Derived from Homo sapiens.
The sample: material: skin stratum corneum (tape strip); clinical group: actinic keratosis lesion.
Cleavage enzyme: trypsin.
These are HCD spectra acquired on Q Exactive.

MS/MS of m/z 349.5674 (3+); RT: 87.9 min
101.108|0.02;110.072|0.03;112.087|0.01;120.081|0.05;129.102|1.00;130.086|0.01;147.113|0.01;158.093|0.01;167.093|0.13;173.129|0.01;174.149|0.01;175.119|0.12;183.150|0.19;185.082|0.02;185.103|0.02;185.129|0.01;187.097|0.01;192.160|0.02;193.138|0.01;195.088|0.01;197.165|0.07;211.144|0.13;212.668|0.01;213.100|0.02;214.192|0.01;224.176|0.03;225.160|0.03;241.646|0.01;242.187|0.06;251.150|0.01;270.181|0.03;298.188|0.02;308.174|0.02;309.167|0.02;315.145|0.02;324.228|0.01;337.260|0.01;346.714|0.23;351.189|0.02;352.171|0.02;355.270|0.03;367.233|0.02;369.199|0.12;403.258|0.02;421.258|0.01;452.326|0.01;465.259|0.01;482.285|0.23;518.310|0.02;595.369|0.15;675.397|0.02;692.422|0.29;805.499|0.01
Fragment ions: 175.119 y1; 369.199 y2; 185.103 y2 2+; 482.285 y3; 241.646 y3 2+; 595.369 y4; 298.188 y4 2+; 692.422 y5; 346.714 y5 2+; 805.499 y6; 403.258 y6 2+; 242.187 b2; 355.270 b3; 452.326 b4; 158.093 y1-NH3; 351.189 y2-H2O; 352.171 y2-NH3; 465.259 y3-NH3; 675.397 y5-NH3; 224.176 b2-H2O; 225.160 b2-NH3; 337.260 b3-H2O; 214.192 a2; 183.150 internal IP-CO; 211.144 internal IP; 308.174 internal IH[Carbamidomethyl]; 324.228 internal IPL; 421.258 internal LIH[Carbamidomethyl]; 518.310 internal PLIH[Carbamidomethyl]; 101.108 immonium K; 110.072 immonium H; 112.087 immonium R-NH3
Sequence: LKIPLIH[Carbamidomethyl]R
Confidence: strong, 90%
PTMs: carbamidomethylation on H7; Elemental formula: C49H87N15O10; Calculated mass: 1045.6760 Da; Precursor mass error: +4.1 ppm; Explained intensity: 56%; Bond coverage: 6 of 7; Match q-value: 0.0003; Protein: Lysosomal acid glucosylceramidase (GBA1, P04062); Position in protein: 195-202; Taxon: Homo sapiens; Precursor neutral mass: 1045.680 Da; Residues the ladder does not order: L1-K2